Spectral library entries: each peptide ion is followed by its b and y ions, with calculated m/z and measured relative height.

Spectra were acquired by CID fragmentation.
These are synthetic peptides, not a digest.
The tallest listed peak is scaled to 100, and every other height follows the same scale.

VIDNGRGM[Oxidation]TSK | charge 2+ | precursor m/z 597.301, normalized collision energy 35
<pre>
m/z=213.1598 | rel_int=7 | id=b2
m/z=234.1448 | rel_int=7 | id=y2
m/z=328.1867 | rel_int=7 | id=b3
m/z=335.1925 | rel_int=7 | id=y3
m/z=433.7111 | rel_int=100 | id=y8^2
m/z=491.2245 | rel_int=27 | id=y9^2
m/z=539.2494 | rel_int=13 | id=y5
m/z=547.7666 | rel_int=40 | id=y10^2
m/z=655.3522 | rel_int=13 | id=b6
m/z=859.4091 | rel_int=13 | id=b8
m/z=866.4149 | rel_int=13 | id=y8
m/z=960.4567 | rel_int=13 | id=b9
m/z=981.4418 | rel_int=27 | id=y9
m/z=1047.4888 | rel_int=20 | id=b10
</pre>

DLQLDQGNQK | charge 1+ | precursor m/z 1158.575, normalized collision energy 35
<pre>
m/z=357.1768 | rel_int=4 | id=b3
m/z=389.2143 | rel_int=5 | id=y3
m/z=446.2358 | rel_int=21 | id=y4
m/z=470.2609 | rel_int=7 | id=b4
m/z=574.2944 | rel_int=53 | id=y5
m/z=585.2878 | rel_int=6 | id=b5
m/z=689.3213 | rel_int=32 | id=y6
m/z=713.3464 | rel_int=10 | id=b6
m/z=770.3679 | rel_int=9 | id=b7
m/z=802.4053 | rel_int=35 | id=y7
m/z=884.4108 | rel_int=11 | id=b8
m/z=930.4639 | rel_int=11 | id=y8
m/z=1012.4694 | rel_int=22 | id=b9
m/z=1043.5480 | rel_int=100 | id=y9
</pre>

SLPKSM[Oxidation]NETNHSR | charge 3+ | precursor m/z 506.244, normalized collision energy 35
<pre>
m/z=201.1234 | rel_int=6 | id=b2
m/z=262.1510 | rel_int=1 | id=y2
m/z=307.6539 | rel_int=2 | id=y5^2
m/z=399.2099 | rel_int=2 | id=y3
m/z=429.1967 | rel_int=1 | id=y7^2
m/z=513.2528 | rel_int=2 | id=y4
m/z=546.2303 | rel_int=5 | id=y9^2
m/z=610.2778 | rel_int=3 | id=y10^2
m/z=614.3005 | rel_int=5 | id=y5
m/z=628.2904 | rel_int=1 | id=b11^2
m/z=658.8042 | rel_int=100 | id=y11^2
m/z=660.3385 | rel_int=10 | id=b6
</pre>

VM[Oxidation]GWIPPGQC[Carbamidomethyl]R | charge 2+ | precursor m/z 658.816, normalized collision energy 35
<pre>
m/z=304.1326 | rel_int=2 | id=b3
m/z=490.2119 | rel_int=7 | id=b4
m/z=603.2960 | rel_int=61 | id=b5
m/z=609.2814 | rel_int=1 | id=y10^2
m/z=617.2824 | rel_int=3 | id=y5
m/z=700.3487 | rel_int=2 | id=b6
m/z=714.3351 | rel_int=100 | id=y6
m/z=827.4193 | rel_int=10 | id=y7
m/z=1070.5200 | rel_int=6 | id=y9
</pre>

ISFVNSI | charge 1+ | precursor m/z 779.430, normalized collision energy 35
<pre>
m/z=219.1339 | rel_int=2 | id=y2
m/z=333.1768 | rel_int=15 | id=y3
m/z=348.1918 | rel_int=21 | id=b3
m/z=432.2453 | rel_int=15 | id=y4
m/z=447.2602 | rel_int=66 | id=b4
m/z=561.3031 | rel_int=100 | id=b5
m/z=579.3137 | rel_int=52 | id=y5
m/z=648.3351 | rel_int=86 | id=b6
m/z=666.3457 | rel_int=17 | id=y6
</pre>

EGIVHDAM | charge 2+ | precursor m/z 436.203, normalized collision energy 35
<pre>
m/z=150.0583 | rel_int=100 | id=y1
m/z=187.0713 | rel_int=7 | id=b2
m/z=221.0954 | rel_int=7 | id=y2
m/z=300.1554 | rel_int=7 | id=b3
m/z=336.1224 | rel_int=7 | id=y3
m/z=343.1705 | rel_int=10 | id=y6^2
m/z=361.6770 | rel_int=10 | id=b7^2
m/z=371.6812 | rel_int=67 | id=y7^2
m/z=399.2238 | rel_int=3 | id=b4
m/z=473.1813 | rel_int=57 | id=y4
m/z=572.2497 | rel_int=57 | id=y5
m/z=685.3338 | rel_int=3 | id=y6
m/z=722.3468 | rel_int=27 | id=b7
</pre>